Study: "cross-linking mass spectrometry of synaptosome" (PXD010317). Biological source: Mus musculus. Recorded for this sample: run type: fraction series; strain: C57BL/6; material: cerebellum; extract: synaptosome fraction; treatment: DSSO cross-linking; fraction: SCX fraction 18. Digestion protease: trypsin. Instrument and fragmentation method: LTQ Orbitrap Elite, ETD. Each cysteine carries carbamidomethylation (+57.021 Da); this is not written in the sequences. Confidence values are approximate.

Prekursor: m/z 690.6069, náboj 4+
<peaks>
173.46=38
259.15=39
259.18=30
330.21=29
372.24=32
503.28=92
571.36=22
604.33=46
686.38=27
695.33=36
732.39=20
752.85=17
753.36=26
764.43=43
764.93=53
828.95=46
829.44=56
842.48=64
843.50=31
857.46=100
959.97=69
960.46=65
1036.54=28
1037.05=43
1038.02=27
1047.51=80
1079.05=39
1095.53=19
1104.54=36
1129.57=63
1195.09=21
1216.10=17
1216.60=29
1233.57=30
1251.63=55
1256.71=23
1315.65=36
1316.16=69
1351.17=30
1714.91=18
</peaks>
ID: IQAQIDRFPIGDREGEWQTMIQK (0.99)
Mods: none
Elemental formula: C121H191N35O37S
Calculated mass: 2758.3861 Da
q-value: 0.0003
Source protein: Ran-binding protein 9 (Ranbp9, P69566)
Species: Mus musculus
Precursor neutral mass: 2758.398 Da
Peaks accounted for:
<peaks>
173.46=38 "n/a"
259.15=39 "z_2"
259.18=30 "c_2"
330.21=29 "c_3"
372.24=32 "z_3"
503.28=92 "z_4"
571.36=22 "c_5"
604.33=46 "z_5"
686.38=27 "c_6"
695.33=36 "z_11++"
732.39=20 "z_6"
752.85=17 "z_12++"
753.36=26 "z_12++ iso1"
764.43=43 "c_13++"
764.93=53 "c_13++ iso1"
828.95=46 "c_14++"
829.44=56 "c_14++ iso1"
842.48=64 "c_7"
843.50=31 "n/a"
857.46=100 "c_15++"
959.97=69 "z_16++"
960.46=65 "n/a"
1036.54=28 "n/a"
1037.05=43 "n/a"
1038.02=27 "z_17++"
1047.51=80 "z_8"
1079.05=39 "c_18++"
1095.53=19 "z_18++"
1104.54=36 "z_9"
1129.57=63 "c_19++"
1195.09=21 "c_20++"
1216.10=17 "z_20++"
1216.60=29 "z_20++ iso1"
1233.57=30 "z_10"
1251.63=55 "c_21++"
1256.71=23 "c_11"
1315.65=36 "c_22++"
1316.16=69 "c_22++ iso1"
1351.17=30 "n/a"
1714.91=18 "n/a"
</peaks>